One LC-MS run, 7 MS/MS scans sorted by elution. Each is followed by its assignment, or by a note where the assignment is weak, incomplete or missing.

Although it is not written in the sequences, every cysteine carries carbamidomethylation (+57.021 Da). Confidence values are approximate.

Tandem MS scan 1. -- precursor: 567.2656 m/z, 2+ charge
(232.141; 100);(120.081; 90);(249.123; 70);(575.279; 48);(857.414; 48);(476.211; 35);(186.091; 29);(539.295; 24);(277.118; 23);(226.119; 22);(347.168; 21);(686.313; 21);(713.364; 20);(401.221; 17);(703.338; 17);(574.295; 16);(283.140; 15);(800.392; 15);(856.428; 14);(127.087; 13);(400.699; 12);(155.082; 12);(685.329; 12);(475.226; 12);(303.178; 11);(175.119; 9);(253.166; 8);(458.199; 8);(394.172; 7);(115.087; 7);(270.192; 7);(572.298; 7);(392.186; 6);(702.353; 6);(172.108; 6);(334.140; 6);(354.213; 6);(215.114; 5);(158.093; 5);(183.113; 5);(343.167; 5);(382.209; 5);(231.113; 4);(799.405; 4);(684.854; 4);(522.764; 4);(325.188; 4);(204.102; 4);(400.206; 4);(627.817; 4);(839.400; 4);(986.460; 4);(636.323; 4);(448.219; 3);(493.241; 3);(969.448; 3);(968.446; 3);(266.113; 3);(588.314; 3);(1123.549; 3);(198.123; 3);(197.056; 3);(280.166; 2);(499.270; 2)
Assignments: F immonium at 120.081 | int. GP-28 at 127.087 | int. GP at 155.082 | y1-17 at 158.093 | y1 at 175.119 | int. PQ-28 at 198.123 | y2-17 at 215.114 | int. PQ at 226.119 | y2 at 232.141 | a2 at 249.123 | b2 at 277.118 | int. GPQ at 283.140 | int. PQV at 325.188 | b3 at 334.140 | y6-18^2 at 343.167 | y3 at 347.168 | int. GPQV at 382.209 | y7-17^2 at 392.186 | y7^2 at 400.699 | y4-18 at 458.199 | y4 at 476.211 | y5 at 575.279 | y6-18 at 685.329 | y6-17 at 686.313 | y6 at 703.338 | y7 at 800.392 | y8-18 at 839.400 | y8 at 857.414 | y9-18 at 968.446 | y9-18 iso1 at 969.448 | y9 at 986.460
ID: FEGPQVQ[Deamidated]DGR 0.85; alternatively FEGPQ[Deamidated]VQDGR 0.15
Too few site-determining ions to place the modification firmly.
Bonds covered: 9 of 9 | Observed mass: 1132.517 Da

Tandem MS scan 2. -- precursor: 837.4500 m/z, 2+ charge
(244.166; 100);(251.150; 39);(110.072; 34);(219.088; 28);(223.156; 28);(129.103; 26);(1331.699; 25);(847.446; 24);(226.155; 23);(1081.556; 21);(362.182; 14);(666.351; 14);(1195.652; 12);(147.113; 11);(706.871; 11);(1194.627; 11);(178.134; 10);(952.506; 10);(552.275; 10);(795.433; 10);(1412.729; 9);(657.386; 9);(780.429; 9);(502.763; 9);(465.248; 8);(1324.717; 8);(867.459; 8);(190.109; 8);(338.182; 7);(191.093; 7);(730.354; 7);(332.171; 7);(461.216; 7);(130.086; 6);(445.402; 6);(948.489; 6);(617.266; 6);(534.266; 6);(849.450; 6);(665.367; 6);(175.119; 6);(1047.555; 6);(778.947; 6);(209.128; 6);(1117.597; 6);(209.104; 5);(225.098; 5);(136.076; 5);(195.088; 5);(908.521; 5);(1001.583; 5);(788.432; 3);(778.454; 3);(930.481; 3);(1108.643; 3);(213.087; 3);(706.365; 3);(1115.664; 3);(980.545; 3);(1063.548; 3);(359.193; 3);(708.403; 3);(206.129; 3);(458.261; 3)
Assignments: H immonium at 110.072 | y1-18 at 129.103 | y1-17 at 130.086 | y1 at 147.113 | a2 at 209.104 | b2-18 at 219.088 | y2-18 at 226.155 | y2 at 244.166 | b3-18 at 332.171 | int. LSH at 338.182 | y3 at 359.193 | y4 at 458.261 | b4-18 at 461.216 | int. HLVD at 465.248 | b10^2 at 552.275 | b13-18^2 at 706.871 | y6 at 708.403 | y7 at 795.433 | y8 at 908.521 | b9-18 at 948.489 | y10 at 1108.643 | y11 at 1195.652 | y12 at 1324.717 | b13-18 at 1412.729
ID: [Acetyl]-GHLESSLLSHLVDPK 0.99
Bonds covered: 11 of 14 | Observed mass: 1672.885 Da

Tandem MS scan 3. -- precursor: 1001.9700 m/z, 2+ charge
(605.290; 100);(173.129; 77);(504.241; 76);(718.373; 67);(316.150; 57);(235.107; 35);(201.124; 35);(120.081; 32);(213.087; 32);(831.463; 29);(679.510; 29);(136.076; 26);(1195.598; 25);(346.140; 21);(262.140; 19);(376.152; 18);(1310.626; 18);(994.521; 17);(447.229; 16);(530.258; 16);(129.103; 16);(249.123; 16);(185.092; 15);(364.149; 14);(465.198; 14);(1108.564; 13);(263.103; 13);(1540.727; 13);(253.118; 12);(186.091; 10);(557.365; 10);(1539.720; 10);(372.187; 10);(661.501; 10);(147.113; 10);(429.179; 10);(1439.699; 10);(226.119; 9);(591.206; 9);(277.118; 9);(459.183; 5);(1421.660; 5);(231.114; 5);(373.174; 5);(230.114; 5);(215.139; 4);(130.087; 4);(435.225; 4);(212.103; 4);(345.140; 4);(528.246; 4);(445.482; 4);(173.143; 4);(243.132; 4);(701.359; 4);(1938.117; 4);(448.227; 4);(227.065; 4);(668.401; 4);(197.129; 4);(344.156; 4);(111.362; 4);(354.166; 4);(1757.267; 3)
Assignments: F immonium at 120.081 | y1-18 at 129.103 | y1-17 at 130.087 | Y immonium at 136.076 | y1 at 147.113 | a2 at 173.129 | int. LT-18 at 197.129 | b2 at 201.124 | int. TQ-18 at 212.103 | int. LT at 215.139 | int. TQ at 230.114 | int. FT-18 at 231.114 | int. DF-28 at 235.107 | int. FT at 249.123 | y2 at 262.140 | int. DF at 263.103 | b3 at 316.150 | int. TGGQ at 344.156 | int. TQD at 345.140 | int. DFT-18 at 346.140 | int. DFT at 364.149 | y3-18 at 372.187 | y3-17 at 373.174 | y5 at 504.241 | y6 at 605.290 | y7 at 718.373 | y8 at 831.463 | y9 at 994.521 | y10 at 1108.564 | y11 at 1195.598 | y12 at 1310.626 | y13-17 at 1421.660 | y14 at 1539.720 | y14 iso1 at 1540.727
ID: TVDFTQDSNYLLTGGQDK with an M+1 precursor 0.60; alternatively TVDFTQ[Deamidated]DSNYLLTGGQDK 0.30
A deamidated peptide is hard to tell from a heavier isotope of the unmodified one.
Observed mass: 2001.925 Da (M+1 peak)

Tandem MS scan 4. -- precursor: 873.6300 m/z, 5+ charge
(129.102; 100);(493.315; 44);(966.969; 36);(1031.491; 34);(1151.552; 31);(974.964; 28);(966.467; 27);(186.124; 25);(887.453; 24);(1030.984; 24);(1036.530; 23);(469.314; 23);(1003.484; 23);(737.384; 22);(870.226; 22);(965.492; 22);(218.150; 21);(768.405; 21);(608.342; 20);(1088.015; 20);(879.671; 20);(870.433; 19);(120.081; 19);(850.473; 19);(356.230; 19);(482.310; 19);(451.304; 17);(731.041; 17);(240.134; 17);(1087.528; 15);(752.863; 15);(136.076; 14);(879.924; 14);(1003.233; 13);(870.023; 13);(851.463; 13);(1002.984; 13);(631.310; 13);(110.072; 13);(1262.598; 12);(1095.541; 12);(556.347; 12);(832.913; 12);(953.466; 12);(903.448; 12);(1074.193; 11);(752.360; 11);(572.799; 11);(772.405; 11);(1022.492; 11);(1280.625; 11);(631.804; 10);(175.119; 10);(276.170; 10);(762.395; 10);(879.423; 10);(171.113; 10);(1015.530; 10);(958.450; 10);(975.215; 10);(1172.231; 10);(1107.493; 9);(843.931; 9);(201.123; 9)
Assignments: H immonium at 110.072 | F immonium at 120.081 | y1-18 at 129.102 | b2 at 171.113 | int. GK at 186.124 | y2-17 at 201.123 | y2 at 218.150 | int. FK at 276.170 | b4 at 356.230 | b5-18 at 451.304 | b5 at 469.314 | y4 at 493.315 | b6 at 556.347 | b11^2 at 572.799 | y5 at 608.342 | y11-18^2 at 631.310 | y11-17^2 at 631.804 | y6 at 737.384 | y13^2 at 752.360 | y13^2 iso1 at 752.863 | b21^3 at 768.405 | b8 at 772.405 | b16-18^2 at 843.931 | y7 at 850.473 | p-17^5 at 870.023 | p-17^5 iso1 at 870.226 | b9-17 at 870.433 | b9 at 887.453 | y24^3 at 953.466 | y8 at 965.492 | y16^2 at 966.467 | b18^2 at 966.969 | b10 at 1015.530 | b19-18^2 at 1022.492 | y17^2 at 1030.984 | b19^2 at 1031.491 | y9 at 1036.530 | y18^2 at 1087.528 | b20^2 at 1095.541 | y10 at 1151.552 | y11-17 at 1262.598 | y21^2 at 1280.625
ID: LGGKLSSEDKETMEKAVEEKIEWLESHQDADIEDFKAK with an M+1 precursor 0.90
Bonds covered: 24 of 37 | Observed mass: 4363.114 Da (M+1 peak)

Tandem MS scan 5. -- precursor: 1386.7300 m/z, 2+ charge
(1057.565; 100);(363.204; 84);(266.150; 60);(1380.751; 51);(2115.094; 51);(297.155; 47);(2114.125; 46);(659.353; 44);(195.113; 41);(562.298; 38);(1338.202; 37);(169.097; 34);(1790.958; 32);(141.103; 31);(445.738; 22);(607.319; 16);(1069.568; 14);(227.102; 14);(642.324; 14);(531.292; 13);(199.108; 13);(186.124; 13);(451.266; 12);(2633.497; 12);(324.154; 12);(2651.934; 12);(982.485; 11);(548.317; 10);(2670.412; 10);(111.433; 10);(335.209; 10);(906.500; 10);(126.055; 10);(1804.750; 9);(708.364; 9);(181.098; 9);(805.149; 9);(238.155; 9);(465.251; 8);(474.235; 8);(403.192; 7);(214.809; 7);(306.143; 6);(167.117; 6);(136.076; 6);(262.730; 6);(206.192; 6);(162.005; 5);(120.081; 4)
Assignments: Y immonium at 136.076 | int. PA-28 at 141.103 | a2 at 167.117 | int. PA at 169.097 | int. PT-18 at 181.098 | b2 at 195.113 | int. PT at 199.108 | int. PE at 227.102 | int. PPA at 266.150 | int. PAQ at 297.155 | int. PPE-18 at 306.143 | int. PPE at 324.154 | a4 at 335.209 | b4 at 363.204 | b6 at 531.292 | int. PPAPAQ at 562.298 | y5 at 607.319 | b7-17 at 642.324 | b7 at 659.353 | y6 at 708.364 | y8 at 906.500 | b10 at 982.485 | y19^2 at 1057.565 | y9 at 1069.568 | y25^2 at 1338.202 | y12 at 1380.751 | y16 at 1790.958 | y19 at 2114.125
ID: PPPAPAQPPEPEALPTIYVVTPTYAR 0.90
Bonds covered: 11 of 25 | Observed mass: 2771.445 Da

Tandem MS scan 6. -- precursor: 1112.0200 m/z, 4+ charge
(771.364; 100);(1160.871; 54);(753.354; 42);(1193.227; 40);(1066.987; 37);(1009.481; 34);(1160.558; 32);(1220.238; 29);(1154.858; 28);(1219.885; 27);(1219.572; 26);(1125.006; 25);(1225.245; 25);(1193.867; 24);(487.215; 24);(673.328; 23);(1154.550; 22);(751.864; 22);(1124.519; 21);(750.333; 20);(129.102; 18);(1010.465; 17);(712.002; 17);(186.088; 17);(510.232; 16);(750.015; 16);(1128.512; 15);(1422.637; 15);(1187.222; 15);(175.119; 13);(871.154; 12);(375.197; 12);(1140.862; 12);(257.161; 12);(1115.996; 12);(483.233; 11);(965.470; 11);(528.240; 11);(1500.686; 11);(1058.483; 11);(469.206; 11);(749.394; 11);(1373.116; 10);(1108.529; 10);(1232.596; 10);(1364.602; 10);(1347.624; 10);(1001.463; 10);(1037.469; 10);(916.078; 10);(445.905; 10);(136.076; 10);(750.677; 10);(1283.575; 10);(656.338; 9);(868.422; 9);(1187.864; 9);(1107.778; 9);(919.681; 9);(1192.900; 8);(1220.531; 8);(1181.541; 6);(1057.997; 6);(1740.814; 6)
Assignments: Y immonium at 136.076 | y1 at 175.119 | b3 at 186.088 | y5^2 at 375.197 | b11^2 at 483.233 | b7-18 at 510.232 | b7 at 528.240 | b8 at 656.338 | y15^3 at 673.328 | y5 at 749.394 | y17^3 at 750.015 | b17^2 at 751.864 | b9-18 at 753.354 | b9 at 771.364 | b10 at 868.422 | b11 at 965.470 | y15^2 at 1009.481 | y16-18^2 at 1057.997 | y16-17^2 at 1058.483 | y16^2 at 1066.987 | y17-17^2 at 1115.996 | y17^2 at 1124.519 | y8 at 1154.550 | y29^3 at 1160.558 | y30^3 at 1192.900 | y30^3 iso1 at 1193.227 | y31^3 at 1225.245
ID: GGAVGGEKDPPPPGTQGVVYFADDDNTYSRELFEEMRWTR with an M+1 precursor 0.55; alternatively GGAVGGEKDPPPPGTQGVVYFADDDN[Deamidated]TYSRELFEEMRWTR 0.35
A deamidated peptide is hard to tell from a heavier isotope of the unmodified one.
Observed mass: 4444.051 Da (M+1 peak)

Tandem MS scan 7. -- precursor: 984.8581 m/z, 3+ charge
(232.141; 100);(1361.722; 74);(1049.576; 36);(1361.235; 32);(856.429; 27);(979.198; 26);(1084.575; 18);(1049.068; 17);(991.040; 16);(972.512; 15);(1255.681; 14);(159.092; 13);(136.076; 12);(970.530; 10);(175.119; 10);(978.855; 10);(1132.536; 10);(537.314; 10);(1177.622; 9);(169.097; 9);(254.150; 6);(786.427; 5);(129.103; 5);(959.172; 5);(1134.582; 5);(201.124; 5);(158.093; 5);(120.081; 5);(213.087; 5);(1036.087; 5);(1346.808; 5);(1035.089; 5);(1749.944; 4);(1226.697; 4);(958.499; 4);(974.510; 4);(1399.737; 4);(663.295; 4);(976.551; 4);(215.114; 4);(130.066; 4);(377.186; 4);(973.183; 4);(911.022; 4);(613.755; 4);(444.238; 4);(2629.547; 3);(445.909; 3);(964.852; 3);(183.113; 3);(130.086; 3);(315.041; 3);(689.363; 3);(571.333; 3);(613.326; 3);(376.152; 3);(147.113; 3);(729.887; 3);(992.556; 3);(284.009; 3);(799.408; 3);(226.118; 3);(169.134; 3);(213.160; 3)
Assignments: F immonium at 120.081 | y1-17 at 158.093 | W immonium at 159.092 | y1 at 175.119 | int. LV at 213.160 | y2-17 at 215.114 | int. PQ at 226.118 | y2 at 232.141 | int. PVG at 254.150 | b3 at 444.238 | b11^2 at 613.326 | y13^2 at 729.887 | b7 at 786.427 | y7 at 799.408 | y8 at 856.429 | b17^2 at 911.022 | b8 at 972.512 | p-18^3 at 978.855 | p-17^3 at 979.198 | y19^2 at 991.040 | b19^2 at 1049.068 | b19^2 iso1 at 1049.576 | y10 at 1132.536 | b25^2 at 1361.235
ID: WTRGVSVWPVGLVGGLRFEGPQVQDGR 0.90
Bonds covered: 10 of 26 | Observed mass: 2951.552 Da

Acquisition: Sample from Homo sapiens. Cleavage enzyme: trypsin. Fragmentation type: HCD.